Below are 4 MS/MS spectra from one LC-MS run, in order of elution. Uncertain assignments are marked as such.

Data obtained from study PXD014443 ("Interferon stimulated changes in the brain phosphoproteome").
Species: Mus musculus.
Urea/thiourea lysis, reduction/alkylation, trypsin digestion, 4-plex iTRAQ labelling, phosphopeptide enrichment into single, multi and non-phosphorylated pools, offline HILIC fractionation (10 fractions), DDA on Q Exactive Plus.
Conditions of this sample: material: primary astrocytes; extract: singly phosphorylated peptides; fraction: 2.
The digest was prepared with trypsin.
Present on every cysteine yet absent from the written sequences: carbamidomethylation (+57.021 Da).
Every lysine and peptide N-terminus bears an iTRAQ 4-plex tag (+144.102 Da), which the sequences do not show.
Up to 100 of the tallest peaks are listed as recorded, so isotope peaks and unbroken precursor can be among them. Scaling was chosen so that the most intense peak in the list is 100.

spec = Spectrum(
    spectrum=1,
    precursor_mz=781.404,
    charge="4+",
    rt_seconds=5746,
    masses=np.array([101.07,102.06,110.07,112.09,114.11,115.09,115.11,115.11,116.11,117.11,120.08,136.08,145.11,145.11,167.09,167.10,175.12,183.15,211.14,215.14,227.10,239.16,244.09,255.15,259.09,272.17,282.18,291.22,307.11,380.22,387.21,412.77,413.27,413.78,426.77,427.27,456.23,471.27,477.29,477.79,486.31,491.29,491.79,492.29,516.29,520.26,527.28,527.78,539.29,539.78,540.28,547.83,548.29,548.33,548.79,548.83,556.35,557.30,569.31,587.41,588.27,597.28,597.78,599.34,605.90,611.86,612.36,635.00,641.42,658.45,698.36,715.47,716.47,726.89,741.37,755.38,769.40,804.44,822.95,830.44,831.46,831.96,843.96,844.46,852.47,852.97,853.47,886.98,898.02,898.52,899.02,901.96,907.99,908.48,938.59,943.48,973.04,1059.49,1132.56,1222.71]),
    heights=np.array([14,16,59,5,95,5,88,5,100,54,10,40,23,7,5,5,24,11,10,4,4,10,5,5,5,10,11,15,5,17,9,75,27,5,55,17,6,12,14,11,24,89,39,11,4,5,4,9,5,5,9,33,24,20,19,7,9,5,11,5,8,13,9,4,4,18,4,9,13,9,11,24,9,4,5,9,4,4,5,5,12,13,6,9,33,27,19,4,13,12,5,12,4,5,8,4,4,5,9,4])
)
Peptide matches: {"KVAAGHELQPLAIVDQRPSS(ph)RASS(ph)R via the M+1 peak": "very low", "KVAAGHELQPLAIVDQRPS(ph)SRASS(ph)R via the M+1 peak": "very low", "KVAAGHELQPLAIVDQRPSSRAS(ph)S(ph)R via the M+1 peak": "very low", "KVAAGHELQPLAIVDQRPS(ph)S(ph)RASSR via the M+1 peak": "very low"}
These differ only in where the modification sits.
Marked peaks (best match): 101.07 is immonium Q; 102.06 is immonium E; 110.07 is immonium H; 112.09 is immonium R-NH3; 114.11 is reporter ion; 115.11 is reporter ion; 115.11 is reporter ion; 116.11 is reporter ion; 117.11 is reporter ion; 145.11 is cleaved tag; 175.12 is y1; 282.18 is internal PLA; 426.77 is b6++; 427.27 is b6++ isotope; 491.29 is b7++; 491.79 is b7++ isotope; 492.29 is b7++ 2nd isotope; 547.83 is b8++; 548.33 is b8++ isotope; 548.83 is b8++ 2nd isotope; 587.41 is b3; 597.28 is y10-H3PO4++; 597.78 is y10-H3PO4++ isotope; 611.86 is b9++; 612.36 is b9++ isotope; 641.42 is b4-NH3; 658.45 is b4; 715.47 is b5; 716.47 is b5 isotope; 1222.71 is b9

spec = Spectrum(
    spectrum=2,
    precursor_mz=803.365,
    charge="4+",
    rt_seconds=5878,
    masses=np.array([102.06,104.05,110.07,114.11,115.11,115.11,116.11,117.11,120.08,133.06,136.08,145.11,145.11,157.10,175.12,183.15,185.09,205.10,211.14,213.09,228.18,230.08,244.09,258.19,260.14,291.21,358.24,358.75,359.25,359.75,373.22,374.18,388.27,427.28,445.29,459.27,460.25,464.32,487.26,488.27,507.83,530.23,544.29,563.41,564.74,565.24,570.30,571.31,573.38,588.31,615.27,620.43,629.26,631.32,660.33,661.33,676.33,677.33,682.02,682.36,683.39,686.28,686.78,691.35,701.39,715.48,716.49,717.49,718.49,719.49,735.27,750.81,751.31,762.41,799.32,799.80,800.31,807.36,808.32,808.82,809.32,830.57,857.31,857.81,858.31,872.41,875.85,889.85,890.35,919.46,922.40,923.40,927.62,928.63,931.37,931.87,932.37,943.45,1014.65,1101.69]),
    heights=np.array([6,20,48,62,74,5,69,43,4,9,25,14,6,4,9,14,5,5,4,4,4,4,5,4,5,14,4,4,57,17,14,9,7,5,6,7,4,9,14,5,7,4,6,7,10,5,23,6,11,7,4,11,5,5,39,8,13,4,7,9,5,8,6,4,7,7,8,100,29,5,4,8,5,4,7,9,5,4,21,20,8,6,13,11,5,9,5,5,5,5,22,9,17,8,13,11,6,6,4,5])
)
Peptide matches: {"LDSSEMDHS(ph)ENEDYTMSSPLPGKK via the M+1 peak": "high"}
Molecular formula: C123[13C]9H210N32[15N]3O51PS2
Marked peaks: 102.06 is immonium E; 104.05 is immonium M; 110.07 is immonium H; 114.11 is reporter ion; 115.11 is reporter ion; 115.11 is reporter ion; 116.11 is reporter ion; 117.11 is reporter ion; 136.08 is immonium Y; 145.11 is cleaved tag; 157.10 is internal SP-CO; 183.15 is internal PL-CO; 185.09 is internal SP; 211.14 is internal PL; 244.09 is internal EN; 258.19 is b1; 291.21 is y1; 359.25 is y4++; 359.75 is y4++ isotope; 373.22 is b2; 427.28 is internal PGK; 460.25 is b3; 464.32 is y6++; 507.83 is y7++; 530.23 is b8++; 563.41 is y2; 564.74 is b9-H3PO4++; 565.24 is b9-H3PO4++ isotope; 620.43 is y3; 629.26 is b10-H3PO4++; 676.33 is b5; 677.33 is b5 isotope; 686.28 is b11-H3PO4++; 686.78 is b11-H3PO4++ isotope; 717.49 is y4; 718.49 is y4 isotope; 719.49 is y4 2nd isotope; 735.27 is b11++; 750.81 is b12-H3PO4++; 751.31 is b12-H3PO4++ isotope; 807.36 is b6; 808.32 is b13-H3PO4++; 808.82 is b13-H3PO4++ isotope; 809.32 is b13-H3PO4++ 2nd isotope; 830.57 is y5; 857.31 is b13++; 857.81 is b13++ isotope; 858.31 is b13++ 2nd isotope; 889.85 is b14-H3PO4++; 890.35 is b14-H3PO4++ isotope; 919.46 is y14-NH3++; 922.40 is b7; 923.40 is b7 isotope; 927.62 is y6; 928.63 is y6 isotope; 1014.65 is y7; 1101.69 is y8

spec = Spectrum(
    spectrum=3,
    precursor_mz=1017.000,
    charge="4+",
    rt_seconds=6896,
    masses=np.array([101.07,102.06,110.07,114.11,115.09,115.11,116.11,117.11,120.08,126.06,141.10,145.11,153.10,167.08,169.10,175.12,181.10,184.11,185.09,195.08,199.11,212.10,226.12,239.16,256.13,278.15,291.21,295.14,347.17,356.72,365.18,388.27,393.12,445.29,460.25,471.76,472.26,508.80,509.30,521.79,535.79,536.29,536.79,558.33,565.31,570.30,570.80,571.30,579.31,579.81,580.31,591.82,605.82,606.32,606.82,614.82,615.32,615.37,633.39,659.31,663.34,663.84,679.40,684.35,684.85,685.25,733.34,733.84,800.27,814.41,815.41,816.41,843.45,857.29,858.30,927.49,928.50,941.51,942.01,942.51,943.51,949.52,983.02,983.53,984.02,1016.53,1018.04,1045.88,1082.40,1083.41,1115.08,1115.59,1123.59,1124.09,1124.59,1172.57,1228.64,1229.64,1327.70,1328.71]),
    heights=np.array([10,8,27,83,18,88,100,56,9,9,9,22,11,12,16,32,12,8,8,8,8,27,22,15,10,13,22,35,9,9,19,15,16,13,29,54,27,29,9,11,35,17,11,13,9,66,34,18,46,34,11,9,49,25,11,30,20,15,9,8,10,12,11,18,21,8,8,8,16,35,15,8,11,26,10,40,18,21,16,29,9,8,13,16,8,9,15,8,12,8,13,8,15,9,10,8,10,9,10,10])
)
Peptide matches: {"EKSPPDQSAVPNT(ph)PPST(ph)PVKLEEDLPQEPTSR via the M+2 peak": "fairly high", "EKSPPDQSAVPNT(ph)PPS(ph)TPVKLEEDLPQEPTSR via the M+2 peak": "very low"}
These differ only in where the modification sits.
Molecular formula: C161[13C]9H278N43[15N]3O64P2
Marked peaks (best match): 101.07 is immonium Q; 102.06 is immonium E; 114.11 is reporter ion; 115.11 is reporter ion; 116.11 is reporter ion; 117.11 is reporter ion; 145.11 is cleaved tag; 167.08 is internal SP-H2O; 175.12 is y1; 181.10 is internal PT-H2O; 184.11 is internal PN-CO; 185.09 is internal SP; 199.11 is internal PT; 212.10 is internal PN; 226.12 is internal PQ; 356.72 is b4-H2O++; 393.12 is internal PNT(ph); 460.25 is y4; 471.76 is b6++; 472.26 is b6++ isotope; 535.79 is b7++; 536.29 is b7++ isotope; 536.79 is b7++ 2nd isotope; 570.30 is b8-H2O++; 570.80 is b8-H2O++ isotope; 571.30 is b8-H2O++ 2nd isotope; 579.31 is b8++; 579.81 is b8++ isotope; 580.31 is b8++ 2nd isotope; 605.82 is b9-H2O++; 606.32 is b9-H2O++ isotope; 606.82 is b9-H2O++ 2nd isotope; 614.82 is b9++; 615.32 is b9++ isotope; 615.37 is b3-H2O; 633.39 is b3; 814.41 is y7; 815.41 is y7 isotope; 843.45 is y13++; 927.49 is y8; 928.50 is y8 isotope; 941.51 is y15++; 942.01 is y15++ isotope; 942.51 is b6; 943.51 is b6 isotope; 983.02 is y16-H3PO4++; 1123.59 is y19-H3PO4++; 1124.09 is y19-H3PO4++ isotope; 1124.59 is y19-H3PO4++ 2nd isotope; 1228.64 is b9; 1229.64 is b9 isotope; 1327.70 is b10; 1328.71 is b10 isotope

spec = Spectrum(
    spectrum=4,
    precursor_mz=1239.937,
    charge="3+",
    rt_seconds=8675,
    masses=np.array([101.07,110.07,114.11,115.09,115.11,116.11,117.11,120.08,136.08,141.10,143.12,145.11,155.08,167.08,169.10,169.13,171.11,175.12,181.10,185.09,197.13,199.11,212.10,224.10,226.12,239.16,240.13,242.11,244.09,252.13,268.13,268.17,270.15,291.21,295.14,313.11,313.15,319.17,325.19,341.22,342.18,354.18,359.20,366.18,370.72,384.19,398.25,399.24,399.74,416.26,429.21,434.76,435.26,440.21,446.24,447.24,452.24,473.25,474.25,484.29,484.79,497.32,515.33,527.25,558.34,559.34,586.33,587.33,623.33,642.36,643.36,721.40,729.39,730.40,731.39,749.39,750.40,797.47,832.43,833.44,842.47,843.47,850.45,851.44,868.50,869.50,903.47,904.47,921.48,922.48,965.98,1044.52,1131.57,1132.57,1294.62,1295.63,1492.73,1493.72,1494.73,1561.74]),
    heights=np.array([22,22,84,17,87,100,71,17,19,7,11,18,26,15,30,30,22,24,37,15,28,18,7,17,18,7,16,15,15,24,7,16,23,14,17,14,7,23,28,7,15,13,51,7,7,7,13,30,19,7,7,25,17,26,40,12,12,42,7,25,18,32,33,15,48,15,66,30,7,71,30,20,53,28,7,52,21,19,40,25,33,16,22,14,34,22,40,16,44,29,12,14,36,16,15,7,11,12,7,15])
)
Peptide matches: {"SSPGLYTAPVQDSLQPTAVS(ph)PTYSSDISPVSPSR via the M+2 peak": "medium", "SSPGLYTAPVQDS(ph)LQPTAVSPTYSSDISPVSPSR via the M+2 peak": "very low"}
These differ only in where the modification sits.
Marked peaks (best match): 101.07 is immonium Q; 114.11 is reporter ion; 115.11 is reporter ion; 116.11 is reporter ion; 117.11 is reporter ion; 136.08 is immonium Y; 141.10 is internal AP-CO; 143.12 is internal GL-CO; 145.11 is cleaved tag; 155.08 is internal PG; 167.08 is internal SP-H2O; 169.10 is internal AP; 169.13 is internal PV-CO; 171.11 is internal GL; 175.12 is y1; 181.10 is internal PT-H2O; 185.09 is internal SP; 197.13 is internal PV; 199.11 is internal PT; 224.10 is internal SPG-H2O; 226.12 is internal QP; 242.11 is internal SPG; 244.09 is internal QD; 252.13 is internal TAP-H2O; 268.17 is internal PGL; 270.15 is internal TAP; 319.17 is b2; 325.19 is internal PVQ; 342.18 is y3-NH3; 359.20 is y3; 429.21 is y4-NH3; 440.21 is internal PVQD; 446.24 is y4; 447.24 is y4 isotope; 473.25 is b4; 474.25 is b4 isotope; 527.25 is internal PVQDS; 558.34 is a5; 559.34 is a5 isotope; 586.33 is b5; 587.33 is b5 isotope; 642.36 is y6; 643.36 is y6 isotope; 721.40 is a6; 729.39 is y7; 730.40 is y7 isotope; 731.39 is b6-H2O; 749.39 is b6; 750.40 is b6 isotope; 832.43 is b7-H2O; 833.44 is b7-H2O isotope; 842.47 is y8; 843.47 is y8 isotope; 850.45 is b7; 903.47 is b8-H2O; 904.47 is b8-H2O isotope; 921.48 is b8; 922.48 is b8 isotope; 1044.52 is y10; 1131.57 is y11; 1132.57 is y11 isotope; 1294.62 is y12; 1295.63 is y12 isotope; 1492.73 is y14